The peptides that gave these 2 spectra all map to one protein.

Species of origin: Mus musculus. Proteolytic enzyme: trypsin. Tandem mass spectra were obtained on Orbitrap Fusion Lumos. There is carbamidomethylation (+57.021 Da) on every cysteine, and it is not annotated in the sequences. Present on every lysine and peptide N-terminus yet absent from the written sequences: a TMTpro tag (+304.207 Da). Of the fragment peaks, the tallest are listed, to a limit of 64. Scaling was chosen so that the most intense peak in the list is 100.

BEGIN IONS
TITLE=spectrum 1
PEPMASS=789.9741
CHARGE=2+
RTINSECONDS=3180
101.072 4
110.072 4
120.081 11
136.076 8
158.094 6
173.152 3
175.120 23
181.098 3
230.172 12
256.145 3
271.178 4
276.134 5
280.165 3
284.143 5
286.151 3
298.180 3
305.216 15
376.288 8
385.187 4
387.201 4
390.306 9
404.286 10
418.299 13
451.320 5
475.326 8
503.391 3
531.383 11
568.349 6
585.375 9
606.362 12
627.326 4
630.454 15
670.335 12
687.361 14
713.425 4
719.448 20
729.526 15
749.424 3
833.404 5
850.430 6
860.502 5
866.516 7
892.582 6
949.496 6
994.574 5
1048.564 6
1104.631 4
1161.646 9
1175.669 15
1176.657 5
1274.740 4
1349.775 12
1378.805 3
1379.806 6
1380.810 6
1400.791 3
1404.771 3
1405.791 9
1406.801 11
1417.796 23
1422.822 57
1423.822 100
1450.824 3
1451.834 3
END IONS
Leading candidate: VAMLFQPTVLR
Probability correct: 0.95
Fragment assignments:
ion	m/z
immonium Q	101.072
immonium F	120.081
y1-17	158.094
y1	175.120
y2-17	271.178
internal PTV-18	280.165
internal PTV	298.180
tag ion	305.216
a1	376.288
b1	404.286
b2	475.326
y5-17	568.349
y5	585.375
b3	606.362
y6	713.425
b4	719.448
y7	860.502
b5	866.516
b6	994.574
y9	1104.631
y10	1175.669
Another precursor seems to contribute: LLVVYPWTQR, charge 2, m/z 789.97; its peaks: b2 531.383, b3 630.454, y5 687.361, b4 729.526, y6 850.430, b5 892.582, y7 949.496, y8 1048.564, y9 1161.646

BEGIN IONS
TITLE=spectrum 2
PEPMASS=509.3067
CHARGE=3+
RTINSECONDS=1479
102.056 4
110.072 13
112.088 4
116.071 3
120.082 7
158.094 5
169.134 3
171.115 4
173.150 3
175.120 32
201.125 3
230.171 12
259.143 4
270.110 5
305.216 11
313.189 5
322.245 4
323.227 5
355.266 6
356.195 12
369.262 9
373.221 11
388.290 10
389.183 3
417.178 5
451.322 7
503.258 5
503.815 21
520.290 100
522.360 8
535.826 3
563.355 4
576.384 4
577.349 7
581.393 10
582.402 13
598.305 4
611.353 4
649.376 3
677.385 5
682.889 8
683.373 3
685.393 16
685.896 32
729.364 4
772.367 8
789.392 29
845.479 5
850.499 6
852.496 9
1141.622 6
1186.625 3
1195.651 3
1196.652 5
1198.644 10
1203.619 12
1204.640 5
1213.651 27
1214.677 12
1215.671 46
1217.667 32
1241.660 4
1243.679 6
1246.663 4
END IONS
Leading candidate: KPGDFPTR
Probability correct: 0.95
Fragment assignments:
ion	m/z
immonium R-17	112.088
immonium F	120.082
y1-17	158.094
y1	175.120
y2-17	259.143
internal PGD	270.110
tag ion	305.216
y3-17	356.195
b1^2+	369.262
y3	373.221
internal PGDF	417.178
b4^2+	503.815
y4	520.290
b5^2+	577.349
y7-17	772.367
y7	789.392

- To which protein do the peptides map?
  Immunoglobulin-like domain-containing receptor 2 (Ildr2, B5TVM2).

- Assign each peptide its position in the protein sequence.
  VAMLFQPTVLR (46-56), KPGDFPTR (649-656).

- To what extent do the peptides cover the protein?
  Coverage = 19/661 residues = 3%.